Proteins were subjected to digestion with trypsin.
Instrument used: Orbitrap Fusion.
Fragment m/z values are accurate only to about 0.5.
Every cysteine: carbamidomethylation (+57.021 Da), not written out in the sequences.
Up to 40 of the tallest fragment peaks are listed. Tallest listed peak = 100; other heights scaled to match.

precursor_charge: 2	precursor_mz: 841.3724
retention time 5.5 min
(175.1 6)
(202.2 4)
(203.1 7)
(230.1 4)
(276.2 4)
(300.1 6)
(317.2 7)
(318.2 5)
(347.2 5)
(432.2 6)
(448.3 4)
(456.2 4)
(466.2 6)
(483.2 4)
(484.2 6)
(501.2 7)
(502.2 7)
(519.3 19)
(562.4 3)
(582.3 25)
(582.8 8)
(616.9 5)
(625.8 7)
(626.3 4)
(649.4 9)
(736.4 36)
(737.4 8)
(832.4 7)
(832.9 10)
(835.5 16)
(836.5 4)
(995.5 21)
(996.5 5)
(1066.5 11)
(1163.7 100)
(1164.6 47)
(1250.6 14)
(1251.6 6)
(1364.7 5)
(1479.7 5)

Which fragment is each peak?
276.2 y2 +EK, 347.2 y3 +A, 448.3 y4 +T, 562.4 y5 +N, 649.4 y6 +S, 736.4 y7 +S, 835.5 y8 +V, 995.5 y9 +C, 1066.5 y10 +A, 1163.7 y11 +P, 582.3 y11^2, 1250.6 y12 +S, 625.8 y12^2, 1364.7 y13 +N, 1479.7 y14 +D, 203.1 b2 +TT, 318.2 b3 +D, 432.2 b4 +N, 519.3 b5 +S, 616.9 y12-18^2, 300.1 b3-18, 501.2 b5-18, 175.1 a2, 832.4 parent-18^2, 737.4 y7 iso1, 836.5 y8 iso1, 996.5 y9 iso1, 1164.6 y11 iso1, 1251.6 y12 iso1

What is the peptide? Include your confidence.
TTDNSPACVSSNTAEK (confidence 99%)

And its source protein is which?
Uncharacterized protein (Nmar_1149, A9A5P0), residues 205 to 220.